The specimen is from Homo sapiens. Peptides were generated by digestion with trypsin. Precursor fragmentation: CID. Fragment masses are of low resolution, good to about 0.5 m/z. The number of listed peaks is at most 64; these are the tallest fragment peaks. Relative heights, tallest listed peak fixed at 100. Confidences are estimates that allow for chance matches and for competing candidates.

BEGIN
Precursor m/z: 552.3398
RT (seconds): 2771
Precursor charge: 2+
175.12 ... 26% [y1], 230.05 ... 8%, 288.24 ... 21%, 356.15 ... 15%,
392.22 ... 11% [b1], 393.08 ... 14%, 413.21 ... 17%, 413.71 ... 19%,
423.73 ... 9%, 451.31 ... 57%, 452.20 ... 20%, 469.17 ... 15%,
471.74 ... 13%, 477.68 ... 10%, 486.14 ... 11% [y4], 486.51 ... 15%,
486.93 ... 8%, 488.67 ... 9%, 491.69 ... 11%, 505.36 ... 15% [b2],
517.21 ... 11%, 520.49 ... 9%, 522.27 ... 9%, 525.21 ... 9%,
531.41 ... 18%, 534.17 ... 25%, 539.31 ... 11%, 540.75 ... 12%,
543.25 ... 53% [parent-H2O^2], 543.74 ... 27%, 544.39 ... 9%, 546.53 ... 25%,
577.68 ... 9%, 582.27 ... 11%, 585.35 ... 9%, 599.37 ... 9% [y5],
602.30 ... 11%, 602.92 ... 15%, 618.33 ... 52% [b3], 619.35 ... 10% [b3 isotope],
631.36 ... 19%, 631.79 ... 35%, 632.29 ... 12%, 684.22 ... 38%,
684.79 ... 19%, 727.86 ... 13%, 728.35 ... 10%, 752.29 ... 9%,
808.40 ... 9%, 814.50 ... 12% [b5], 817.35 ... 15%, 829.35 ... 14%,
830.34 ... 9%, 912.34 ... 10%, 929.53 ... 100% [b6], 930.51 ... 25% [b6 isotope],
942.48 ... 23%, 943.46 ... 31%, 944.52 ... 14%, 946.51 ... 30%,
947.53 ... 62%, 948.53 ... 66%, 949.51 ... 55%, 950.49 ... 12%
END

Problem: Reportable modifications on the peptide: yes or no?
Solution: Yep: a TMTpro tag on the N-terminus.

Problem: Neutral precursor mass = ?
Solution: A neutral mass of 1102.665 Da follows from (m/z − 1.00728) × 2.

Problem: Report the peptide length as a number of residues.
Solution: A total of 7 residues.

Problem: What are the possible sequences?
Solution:
#1 (+304.21)-SLLPVDR (confidence 0.95)